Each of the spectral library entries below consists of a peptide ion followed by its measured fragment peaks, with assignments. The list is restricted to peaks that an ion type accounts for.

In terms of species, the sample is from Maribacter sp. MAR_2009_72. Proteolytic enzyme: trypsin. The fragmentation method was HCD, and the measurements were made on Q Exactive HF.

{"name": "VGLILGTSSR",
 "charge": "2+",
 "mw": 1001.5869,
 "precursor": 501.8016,
 "peakList": {"72.081": [2519, "V immonium"],"74.060": [264, "T immonium"],"86.097": [9999, "L/I immonium"],"129.102": [1542, "a_2+"],"157.097": [698, "b_2+"],"158.092": [236, "y_1-NH3+"],"175.120": [676, "y_1+"],"199.180": [1198, "internal LI-CO"],"227.176": [551, "internal LI"],"270.181": [3776, "b_3+"],"284.197": [846, "internal GLI"],"349.183": [278, "y_3+"],"355.270": [1180, "a_4+"],"383.265": [898, "b_4+"],"397.283": [335, "internal GLIL"],"450.228": [437, "y_4+"],"489.241": [281, "y_5-H2O+"],"507.252": [5239, "y_5+"],"620.335": [5546, "y_6+"],"733.420": [1825, "y_7+"],"903.518": [485, "y_9+"]}}
Est. probability: 99%

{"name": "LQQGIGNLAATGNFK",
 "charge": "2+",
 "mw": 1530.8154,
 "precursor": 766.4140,
 "peakList": {"120.080": [1038, "F immonium"],"129.102": [3144, "y_1-H2O+"],"130.086": [940, "y_1-NH3+"],"147.113": [1760, "y_1+"],"186.087": [1142, "internal QG"],"200.138": [812, "internal NL-CO"],"225.122": [2282, "b_2-NH3+"],"228.133": [1847, "internal NL"],"242.150": [6879, "b_2+"],"257.124": [924, "internal QQ"],"294.180": [926, "y_2+"],"299.170": [2068, "internal QGI"],"370.208": [1444, "b_3+"],"410.202": [1411, "b_4-NH3+"],"427.229": [1902, "b_4+"],"465.245": [2167, "y_4+"],"566.292": [4924, "y_5+"],"636.838": [2802, "y_13-H2O++"],"637.329": [5898, "y_6+"],"700.862": [1003, "y_14-H2O++"],"701.361": [1013, "y_14-NH3++"],"708.367": [5214, "y_7+"],"821.450": [1953, "y_8+"],"935.486": [1898, "y_9+"],"992.514": [9999, "y_10+"],"1105.593": [2079, "y_11+"],"1162.620": [5493, "y_12+"],"1272.657": [1021, "y_13-H2O+"],"1273.658": [3293, "y_13-NH3+"],"1290.686": [1970, "y_13+"]}}
Est. probability: 99%

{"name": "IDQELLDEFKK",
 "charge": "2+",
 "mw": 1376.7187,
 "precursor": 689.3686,
 "peakList": {"101.071": [5137, "Q immonium"],"102.055": [1325, "E immonium"],"120.081": [3086, "F immonium"],"129.102": [9999, "y_1-H2O+"],"130.087": [2641, "y_1-NH3+"],"147.113": [4607, "y_1+"],"201.123": [4014, "a_2+"],"216.098": [2159, "internal DQ-CO"],"229.117": [3618, "b_2+"],"230.113": [995, "internal QE-CO"],"244.093": [3855, "internal DQ"],"258.108": [2265, "internal QE"],"275.208": [2491, "y_2+"],"329.181": [1236, "a_3+"],"357.176": [2880, "b_3+"],"373.134": [2611, "internal DQE"],"422.278": [1862, "y_3+"],"486.218": [3613, "b_4+"],"551.319": [3166, "y_4+"],"566.307": [3618, "y_9-H2O++"],"566.801": [5876, "y_9-NH3++"],"575.309": [1183, "y_9++"],"582.275": [1431, "b_5-NH3+"],"599.307": [1419, "b_5+"],"632.821": [3425, "y_10++"],"666.346": [4833, "y_5+"],"680.850": [2291, "p-NH3++"],"779.430": [6710, "y_6+"],"892.515": [7134, "y_7+"],"1021.555": [5476, "y_8+"],"1132.595": [2109, "y_9-NH3+"],"1149.617": [1475, "y_9+"],"1264.646": [3044, "y_10+"]}}
Est. probability: 99%

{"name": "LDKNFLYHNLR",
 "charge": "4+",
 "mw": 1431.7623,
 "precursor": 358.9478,
 "peakList": {"110.071": [6044, "H immonium"],"112.087": [834, "R-NH3 immonium"],"120.081": [9498, "F immonium"],"136.076": [6588, "Y immonium"],"158.092": [982, "y_1-NH3+"],"175.119": [9999, "y_1+"],"201.123": [1727, "a_2+"],"229.117": [1016, "b_2+"],"270.156": [7155, "y_4++"],"288.202": [1410, "y_2+"],"351.687": [3210, "y_5++"],"385.216": [1052, "y_3-NH3+"],"402.247": [5862, "y_3+"],"408.226": [1783, "y_6++"],"440.566": [1943, "y_10+++"],"481.762": [1431, "y_7++"],"522.274": [788, "y_4-NH3+"],"538.783": [1806, "y_8++"],"539.304": [7609, "y_4+"],"702.365": [6021, "y_5+"],"815.449": [2657, "y_6+"]}}
Est. probability: 99%

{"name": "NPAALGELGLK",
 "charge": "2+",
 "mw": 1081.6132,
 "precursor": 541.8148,
 "peakList": {"84.045": [606, "E-H2O immonium"],"84.081": [2079, "K-NH3 immonium"],"86.097": [9999, "L/I immonium"],"87.056": [608, "a_1+"],"102.055": [660, "E immonium"],"129.102": [5097, "y_1-H2O+"],"130.086": [1244, "y_1-NH3+"],"141.102": [1200, "internal PA-CO"],"147.113": [2466, "y_1+"],"157.134": [974, "internal AL-CO"],"169.097": [1787, "internal PA"],"184.109": [1466, "a_2+"],"185.128": [717, "internal AL"],"195.076": [2075, "b_2-NH3+"],"212.103": [5122, "b_2+"],"240.135": [1316, "internal PAA"],"260.197": [751, "y_2+"],"265.130": [1060, "b_3-H2O+"],"266.113": [3474, "b_3-NH3+"],"283.141": [2291, "b_3+"],"300.155": [788, "internal LGE"],"317.220": [2012, "y_3+"],"337.152": [1992, "b_4-NH3+"],"354.177": [1867, "b_4+"],"430.301": [2429, "y_4+"],"484.792": [2541, "y_10++"],"616.367": [9755, "y_6+"],"729.450": [4526, "y_7+"],"800.486": [6830, "y_8+"],"871.525": [3415, "y_9+"]}}
Est. probability: 99%

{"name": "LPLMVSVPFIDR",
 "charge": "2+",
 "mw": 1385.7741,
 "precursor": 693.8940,
 "peakList": {"104.053": [2291, "M immonium"],"120.081": [7431, "F immonium"],"175.119": [5433, "y_1+"],"183.149": [6049, "a_2+"],"211.144": [8978, "b_2+"],"324.227": [2871, "b_3+"],"342.183": [4146, "internal PLM"],"441.256": [1744, "internal PLMV"],"455.270": [1484, "b_4+"],"647.352": [6406, "y_5+"],"746.426": [2304, "y_6+"],"833.452": [9999, "y_7+"],"932.517": [8670, "y_8+"],"1063.561": [6852, "y_9+"],"1176.646": [4261, "y_10+"]}}
Est. probability: 99%